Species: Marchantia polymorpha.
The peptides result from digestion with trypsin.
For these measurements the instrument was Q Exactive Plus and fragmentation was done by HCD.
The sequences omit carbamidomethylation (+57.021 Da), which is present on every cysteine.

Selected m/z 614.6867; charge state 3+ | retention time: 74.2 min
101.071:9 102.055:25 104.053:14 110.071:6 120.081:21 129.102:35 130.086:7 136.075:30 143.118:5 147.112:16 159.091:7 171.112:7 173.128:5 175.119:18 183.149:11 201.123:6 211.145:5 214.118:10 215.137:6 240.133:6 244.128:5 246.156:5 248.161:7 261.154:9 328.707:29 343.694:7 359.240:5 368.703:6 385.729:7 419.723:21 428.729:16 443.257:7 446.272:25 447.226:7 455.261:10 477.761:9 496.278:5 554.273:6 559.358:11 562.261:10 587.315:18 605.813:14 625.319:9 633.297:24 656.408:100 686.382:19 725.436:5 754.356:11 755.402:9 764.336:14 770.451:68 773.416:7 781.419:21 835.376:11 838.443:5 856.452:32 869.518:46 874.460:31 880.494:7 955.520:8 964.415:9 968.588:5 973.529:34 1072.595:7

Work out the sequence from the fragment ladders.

The neutral mass is 1841.038 Da for the 3+ precursor at m/z 614.6867.

Here is the y series, read from the C-terminus and starting from water plus a proton (19.018):
y1 175.119: +156.101 = R
y2 246.156: +71.037 = A
y3 359.240: +113.084 = L/I
y4 446.272: +87.032 = S
y5 559.358: +113.086 = L/I
y6 656.408: +97.050 = P
y7 770.451: +114.043 = N
y8 869.518: +99.067 = V
y9 968.588: +99.070 = V
Taking the last y ion from MH+ leaves 873.46 = an unread stretch

b ladder, starting at 1.007 for a proton, read from the N-terminus:
b(n) 443.257: +442.250 = an unread stretch
b(n) 587.315: +144.058 = a gap that fits G + S (order open)
b(n) 686.382: +99.067 = V
b(n) 773.416: +87.034 = S
b(n) 874.460: +101.044 = T
b(n) 973.529: +99.069 = V
b(n) 1072.595: +99.066 = V

So far the sequence reads <442.250><144.058>VSTVVNPLSLAR, with masses in place of the unread parts. Read L as L or I.

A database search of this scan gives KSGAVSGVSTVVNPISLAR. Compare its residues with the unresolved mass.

Gap 442.250 -> KSGAV (442.254)
Gap 144.058 -> SG (144.053)
Its calculated mass is 1841.037 Da, and the precursor gives 1841.038.

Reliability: almost certain
Explained peaks:
| m/z | ion |
|---|---|
| 143.118 | internal AV-CO |
| 171.112 | internal AV |
| 173.128 | internal TV-CO |
| 175.119 | y1 |
| 183.149 | internal PI-CO |
| 201.123 | internal TV |
| 211.145 | internal PI |
| 214.118 | internal VN |
| 244.128 | internal VSG |
| 246.156 | y2 |
| 328.707 | y6^2+ |
| 343.694 | b8^2+ |
| 359.240 | y3 |
| 385.729 | y7^2+ |
| 428.729 | b10-H2O^2+ |
| 443.257 | b5 |
| 446.272 | y4 |
| 559.358 | y5 |
| 587.315 | b7 |
| 656.408 | y6 |
| 686.382 | b8 |
| 755.402 | b9-H2O |
| 770.451 | y7 |
| 773.416 | b9 |
| 856.452 | b10-H2O |
| 869.518 | y8 |
| 874.460 | b10 |
| 955.520 | b11-H2O |
| 968.588 | y9 |
| 973.529 | b11 |
| 1072.595 | b12 |
Probably co-isolated: ALHMTFSDDAEETFTK (3+, m/z 614.95): y1 147.112, y2 248.161, y4 496.278, b5 554.273, y5 625.319, y6 754.356